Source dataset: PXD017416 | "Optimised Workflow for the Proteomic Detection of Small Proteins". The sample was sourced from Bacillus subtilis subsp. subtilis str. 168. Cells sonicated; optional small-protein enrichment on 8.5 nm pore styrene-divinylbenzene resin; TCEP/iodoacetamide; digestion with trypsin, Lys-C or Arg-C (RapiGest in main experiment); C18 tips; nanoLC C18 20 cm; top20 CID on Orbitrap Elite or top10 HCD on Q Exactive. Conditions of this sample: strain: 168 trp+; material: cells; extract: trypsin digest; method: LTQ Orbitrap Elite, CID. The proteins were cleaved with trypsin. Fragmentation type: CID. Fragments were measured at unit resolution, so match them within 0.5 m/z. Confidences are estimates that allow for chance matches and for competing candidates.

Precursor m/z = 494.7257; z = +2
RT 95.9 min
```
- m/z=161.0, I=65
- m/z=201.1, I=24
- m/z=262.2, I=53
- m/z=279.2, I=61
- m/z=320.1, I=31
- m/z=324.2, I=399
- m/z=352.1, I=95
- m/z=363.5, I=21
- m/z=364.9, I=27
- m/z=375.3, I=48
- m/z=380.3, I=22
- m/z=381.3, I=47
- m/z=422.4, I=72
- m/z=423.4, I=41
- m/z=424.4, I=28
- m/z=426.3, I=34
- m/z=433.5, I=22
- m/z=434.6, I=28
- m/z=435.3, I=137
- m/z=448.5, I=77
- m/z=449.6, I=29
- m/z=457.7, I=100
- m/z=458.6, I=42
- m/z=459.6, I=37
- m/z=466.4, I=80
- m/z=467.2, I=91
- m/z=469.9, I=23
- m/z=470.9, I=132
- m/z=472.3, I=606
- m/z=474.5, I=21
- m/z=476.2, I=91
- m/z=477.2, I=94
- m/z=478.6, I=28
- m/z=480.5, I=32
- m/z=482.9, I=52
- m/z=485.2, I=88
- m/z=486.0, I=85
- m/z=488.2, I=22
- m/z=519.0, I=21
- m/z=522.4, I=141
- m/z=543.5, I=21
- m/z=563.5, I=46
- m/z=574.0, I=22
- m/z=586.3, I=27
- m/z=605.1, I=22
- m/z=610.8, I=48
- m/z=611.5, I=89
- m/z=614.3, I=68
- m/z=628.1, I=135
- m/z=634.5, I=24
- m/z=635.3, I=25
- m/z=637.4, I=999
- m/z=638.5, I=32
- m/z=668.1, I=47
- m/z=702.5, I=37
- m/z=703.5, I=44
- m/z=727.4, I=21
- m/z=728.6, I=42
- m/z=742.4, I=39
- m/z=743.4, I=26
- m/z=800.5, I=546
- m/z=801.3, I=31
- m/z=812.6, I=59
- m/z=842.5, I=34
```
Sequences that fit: {"(+57.02)-MYDFLDK": "80%", "M(+57.02)YDFLDK": "5%"}
Localization is not certain.
Protein match: Large ribosomal subunit protein uL5 (rplE, P12877)
Species: Bacillus subtilis
Observed mass: 987.437 Da
Labelled peaks under the best match:
  262.2 y2 +DK
  375.3 y3 +L
  522.4 y4 +F
  637.4 y5 +D
  800.5 y6 +Y
  352.1 b2 +(+57.02)-MY
  467.2 b3 +D
  614.3 b4 +F
  727.4 b5 +L
  842.5 b6 +D
  324.2 a2
  586.3 a4
  638.5 y5 M+1
  801.3 y6 M+1